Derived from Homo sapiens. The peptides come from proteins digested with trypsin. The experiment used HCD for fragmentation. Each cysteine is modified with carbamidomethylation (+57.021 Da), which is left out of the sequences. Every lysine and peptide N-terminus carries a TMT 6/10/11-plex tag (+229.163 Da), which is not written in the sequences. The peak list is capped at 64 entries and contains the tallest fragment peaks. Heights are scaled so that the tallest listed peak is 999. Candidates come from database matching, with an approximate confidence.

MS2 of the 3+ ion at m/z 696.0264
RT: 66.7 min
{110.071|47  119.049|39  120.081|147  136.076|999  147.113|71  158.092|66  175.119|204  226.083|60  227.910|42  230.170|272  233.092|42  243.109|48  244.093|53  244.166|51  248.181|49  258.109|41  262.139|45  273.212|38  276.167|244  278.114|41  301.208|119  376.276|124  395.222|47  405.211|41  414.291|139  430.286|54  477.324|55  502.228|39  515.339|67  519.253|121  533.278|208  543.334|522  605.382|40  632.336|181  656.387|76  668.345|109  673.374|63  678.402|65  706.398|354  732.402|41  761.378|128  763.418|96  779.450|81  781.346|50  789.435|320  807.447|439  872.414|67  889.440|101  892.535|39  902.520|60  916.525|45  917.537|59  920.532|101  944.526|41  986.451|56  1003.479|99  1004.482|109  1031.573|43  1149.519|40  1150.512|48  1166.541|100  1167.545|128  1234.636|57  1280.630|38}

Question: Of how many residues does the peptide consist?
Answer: Residue count: 15.

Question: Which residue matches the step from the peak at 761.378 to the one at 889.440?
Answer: Between the peaks lies a gap of 128.062, matching glutamine (Q), for which the residue mass is 128.059.

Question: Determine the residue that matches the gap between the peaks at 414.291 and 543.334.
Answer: The step is 129.043; glutamate (E) has residue mass 129.043 and matches it.

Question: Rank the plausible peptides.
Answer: ALEYTIYNQELNETR
Certainty: near certain, 99%

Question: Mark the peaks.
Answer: y1 at 175.119, y2 at 276.167, y3 at 405.211, y4 at 519.253, y5 at 632.336, y6 at 761.378, y7 at 889.440, y8 at 1003.479, y9 at 1166.541, b1 at 301.208, b2 at 414.291, b3 at 543.334, b4 at 706.398, b5 at 807.447, b6 at 920.532, y1-NH3 at 158.092, y4-NH3 at 502.228, y7-NH3 at 872.414, y8-NH3 at 986.451, y9-NH3 at 1149.519, b5-H2O at 789.435, b6-H2O at 902.520, a1 at 273.212, a3 at 515.339, a4 at 678.402, a5 at 779.450, a6 at 892.535, int(NE-H2O) at 226.083, int(NQ) at 243.109, int(NE) at 244.093, int(QE) at 258.109, int(YN) at 278.114, imm Y at 136.076, whole tag at 230.170, y8 isotope at 1004.482, y9 isotope at 1167.545

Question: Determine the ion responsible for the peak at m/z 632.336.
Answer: m/z 632.336: y5, the last 5 residues (LNETR), charge 1+.

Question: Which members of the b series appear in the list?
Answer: b1, b2, b3, b4, b5 and b6.

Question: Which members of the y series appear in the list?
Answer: y1, y2, y3, y4, y5, y6, y7, y8 and y9.

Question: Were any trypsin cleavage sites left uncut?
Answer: Count: 0.